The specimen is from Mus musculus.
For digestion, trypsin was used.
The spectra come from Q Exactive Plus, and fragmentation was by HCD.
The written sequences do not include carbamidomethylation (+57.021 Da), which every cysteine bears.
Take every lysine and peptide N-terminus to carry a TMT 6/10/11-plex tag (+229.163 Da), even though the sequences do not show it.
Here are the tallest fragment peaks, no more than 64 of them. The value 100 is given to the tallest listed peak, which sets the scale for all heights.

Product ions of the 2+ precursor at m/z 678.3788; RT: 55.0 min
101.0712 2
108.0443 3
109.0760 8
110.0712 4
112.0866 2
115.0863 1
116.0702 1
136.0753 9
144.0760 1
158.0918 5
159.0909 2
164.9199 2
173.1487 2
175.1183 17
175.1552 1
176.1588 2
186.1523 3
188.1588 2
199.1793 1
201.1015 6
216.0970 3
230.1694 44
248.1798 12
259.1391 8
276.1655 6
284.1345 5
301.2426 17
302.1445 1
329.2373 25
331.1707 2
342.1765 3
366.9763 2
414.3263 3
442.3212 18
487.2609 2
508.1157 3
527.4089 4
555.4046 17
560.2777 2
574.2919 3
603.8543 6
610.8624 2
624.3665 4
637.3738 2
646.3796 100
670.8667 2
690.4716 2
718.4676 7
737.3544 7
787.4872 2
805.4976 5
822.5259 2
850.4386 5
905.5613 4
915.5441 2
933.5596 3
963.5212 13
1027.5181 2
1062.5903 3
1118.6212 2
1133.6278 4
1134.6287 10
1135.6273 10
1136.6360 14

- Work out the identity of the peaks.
  imm Q (101.0712); imm R-NH3 (112.0866); imm Y (136.0753); y1-NH3+ (158.0918); y1+ (175.1183); intact tag (230.1694); y2-NH3+ (259.1391); y2+ (276.1655); a1+ (301.2426); b1+ (329.2373); a2+ (414.3263); b2+ (442.3212); y4-CH4SO+ (487.2609); a3+ (527.4089); b3+ (555.4046); y5-CH4SO+ (574.2919); p-CH4SO++ (646.3796); a4+ (690.4716); b4+ (718.4676); y6-CH4SO+ (737.3544); b5-H2O+ (787.4872); b5+ (805.4976); y7-CH4SO+ (850.4386); a6+ (905.5613); b6-H2O+ (915.5441); b6+ (933.5596); y8-CH4SO+ (963.5212); y8+ (1027.5181); b7-H2O+ (1062.5903)

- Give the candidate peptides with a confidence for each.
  {"VLIYSQM[Oxidation]TR": "confident, 99%"}

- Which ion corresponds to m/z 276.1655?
  m/z 276.1655 represents y2+, namely the last 2 residues (TR), charge 1+.

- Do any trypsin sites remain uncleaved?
  It has none.

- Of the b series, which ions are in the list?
  b1, b2, b3, b4, b5 and b6.

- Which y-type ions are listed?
  y1, y2 and y8.